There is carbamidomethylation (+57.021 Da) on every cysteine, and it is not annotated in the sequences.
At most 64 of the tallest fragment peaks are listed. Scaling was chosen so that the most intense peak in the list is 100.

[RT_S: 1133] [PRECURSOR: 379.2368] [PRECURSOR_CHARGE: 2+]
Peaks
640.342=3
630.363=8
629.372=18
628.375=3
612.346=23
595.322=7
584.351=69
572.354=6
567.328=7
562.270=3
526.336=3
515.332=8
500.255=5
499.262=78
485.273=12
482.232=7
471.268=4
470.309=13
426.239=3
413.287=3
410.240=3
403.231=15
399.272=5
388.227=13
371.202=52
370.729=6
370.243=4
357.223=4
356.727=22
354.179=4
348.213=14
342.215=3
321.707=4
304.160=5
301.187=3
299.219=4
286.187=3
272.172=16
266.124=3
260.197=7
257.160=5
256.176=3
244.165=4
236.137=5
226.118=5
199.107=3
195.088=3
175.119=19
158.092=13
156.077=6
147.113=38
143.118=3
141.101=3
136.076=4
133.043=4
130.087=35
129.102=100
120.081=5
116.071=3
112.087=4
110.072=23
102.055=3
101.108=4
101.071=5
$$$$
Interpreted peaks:
* 175.12 = y1
* 572.35 = y5
* 629.37 = y6
* 371.20 = b4
* 158.09 = y1-NH3
* 256.18 = y2-H2O
* 257.16 = y2-NH3
* 370.24 = y3-NH3
* 612.35 = y6-NH3
* 354.18 = b4-NH3
* 101.11 = a1
* 286.19 = a3
* 370.73 = parent-NH3(2+)
* 101.07 = imm. Q
* 112.09 = imm. R-NH3
Candidates, best first:
1) KGQGLVR (probable, 95%)
Mods: none
Molecular formula: C32H60N12O9
Error: -2.1 ppm
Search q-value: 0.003
Protein: Protein FAM110D (Fam110d, Q80X91)
Position in protein: 103-109
Measured neutral mass: 756.459 Da

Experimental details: The sample material stems from Mus musculus. Label-free quantitative proteomics of integral membrane fractions from brain and other organs of adult wild-type mice, used to compare the abundance of calcium transport systems (PMCA, NCX, SERCA) across tissues. There is one run per tissue. Recorded for this sample: genotype: wild type; material: skeletal muscle; extract: integral membrane fraction (carbonate-extracted); time: adult. For digestion, trypsin was used.